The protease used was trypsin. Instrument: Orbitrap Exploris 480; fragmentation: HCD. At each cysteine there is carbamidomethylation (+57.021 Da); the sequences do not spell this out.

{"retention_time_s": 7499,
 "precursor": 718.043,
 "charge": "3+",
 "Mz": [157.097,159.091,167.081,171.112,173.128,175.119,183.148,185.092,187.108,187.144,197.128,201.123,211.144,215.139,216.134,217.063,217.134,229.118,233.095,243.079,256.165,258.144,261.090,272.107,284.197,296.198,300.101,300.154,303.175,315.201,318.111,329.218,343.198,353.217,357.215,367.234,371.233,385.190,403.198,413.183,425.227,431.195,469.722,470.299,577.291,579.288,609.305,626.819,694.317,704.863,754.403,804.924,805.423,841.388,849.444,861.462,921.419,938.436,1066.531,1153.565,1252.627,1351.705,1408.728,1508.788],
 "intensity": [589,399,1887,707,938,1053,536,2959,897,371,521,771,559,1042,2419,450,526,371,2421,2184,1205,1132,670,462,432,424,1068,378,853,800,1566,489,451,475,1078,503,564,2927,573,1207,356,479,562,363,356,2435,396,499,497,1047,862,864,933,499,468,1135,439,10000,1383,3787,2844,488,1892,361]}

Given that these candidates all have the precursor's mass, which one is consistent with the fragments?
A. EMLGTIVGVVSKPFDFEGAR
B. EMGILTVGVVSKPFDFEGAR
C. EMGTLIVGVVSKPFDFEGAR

B: EMGILTVGVVSKPFDFEGAR. The number of matched b and y ions is 19 for A, 21 for B and 18 for C.

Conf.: high
Fragment ions:
157.097 → internal-VG
171.112 → internal-GI
173.128 → internal-TV-CO
175.119 → y1
187.108 → internal-VS
187.144 → internal-LT-CO
197.128 → internal-LT-H2O
201.123 → internal-TV
215.139 → internal-LT
216.134 → internal-SK
233.095 → a2
243.079 → b2-H2O
256.165 → internal-VGV
258.144 → internal-TVG
261.090 → b2
284.197 → internal-GIL
300.101 → b3-H2O
303.175 → y3
315.201 → internal-VSK
318.111 → b3
343.198 → internal-GVVS
357.215 → internal-TVGV
403.198 → a4
413.183 → b4-H2O
431.195 → b4
469.722 → y8^2
577.291 → y10^2
579.288 → y5
626.819 → y11^2
694.317 → y6
704.863 → y13^2
754.403 → y14^2
804.924 → y15^2
805.423 → y15^2 isotope
841.388 → y7
861.462 → y16^2
921.419 → y8-NH3
938.436 → y8
1066.531 → y9
1153.565 → y10
1252.627 → y11
1351.705 → y12
1408.728 → y13